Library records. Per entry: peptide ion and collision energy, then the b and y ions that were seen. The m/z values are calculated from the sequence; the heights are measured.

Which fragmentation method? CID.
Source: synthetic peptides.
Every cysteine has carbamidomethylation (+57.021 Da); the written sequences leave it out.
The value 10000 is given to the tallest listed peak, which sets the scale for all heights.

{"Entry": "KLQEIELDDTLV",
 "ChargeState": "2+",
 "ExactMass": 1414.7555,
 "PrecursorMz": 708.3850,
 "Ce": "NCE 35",
 "mass_to_charge": [231.170, 242.186, 332.218, 370.245, 371.211, 447.245, 499.287, 562.272, 593.304, 612.372, 649.846, 675.356, 741.414, 804.399, 854.498, 917.483, 969.525, 1046.525, 1084.552, 1174.584, 1185.600, 1298.684],
 "intensity": [400, 100, 100, 400, 200, 200, 500, 500, 5898, 3201, 10000, 1100, 1500, 1801, 1700, 400, 800, 200, 500, 100, 3701, 300],
 "annotation": ["y2", "b2", "y3", "b3", "b6^2+", "y4", "b4", "y5", "b10^2+", "b5", "b11^2+", "y6", "b6", "y7", "b7", "y8", "b8", "y9", "b9", "y10", "b10", "b11"]}

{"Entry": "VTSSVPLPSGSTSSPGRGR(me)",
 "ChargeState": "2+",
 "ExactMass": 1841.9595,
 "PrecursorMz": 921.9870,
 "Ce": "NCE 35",
 "mass_to_charge": [375.187, 402.257, 459.279, 474.256, 488.252, 556.331, 571.309, 580.294, 636.836, 643.363, 684.393, 685.363, 730.395, 734.897, 778.413, 781.445, 799.413, 821.929, 831.443, 868.477, 872.453, 925.499, 975.497, 1062.529, 1113.579, 1159.581, 1200.611, 1272.666, 1287.643, 1369.718, 1597.818, 1654.839],
 "intensity": [1100, 200, 200, 1000, 300, 1500, 2900, 3000, 400, 700, 200, 10000, 700, 3101, 1500, 700, 300, 5801, 600, 1400, 2300, 200, 500, 900, 100, 3799, 400, 800, 600, 4099, 1400, 900],
 "annotation": ["b4", "y3", "y4", "b5", "y10^2+", "y5", "b6", "y12^2+", "y13^2+", "y6", "b7", "y14^2+", "y7", "y15^2+", "y16^2+", "b8", "b17^2+", "y17^2+", "y8", "b9", "y18^2+", "b10", "y10", "y11", "b12", "y12", "b13", "y13", "b14", "y14", "b17", "b18"]}

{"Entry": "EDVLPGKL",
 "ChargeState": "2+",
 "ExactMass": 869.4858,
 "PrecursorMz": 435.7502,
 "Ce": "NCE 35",
 "mass_to_charge": [245.077, 317.218, 344.145, 414.271, 457.229, 527.355, 626.424, 739.398],
 "intensity": [200, 500, 400, 10000, 600, 700, 300, 100],
 "annotation": ["b2", "y3", "b3", "y4", "b4", "y5", "y6", "b7"]}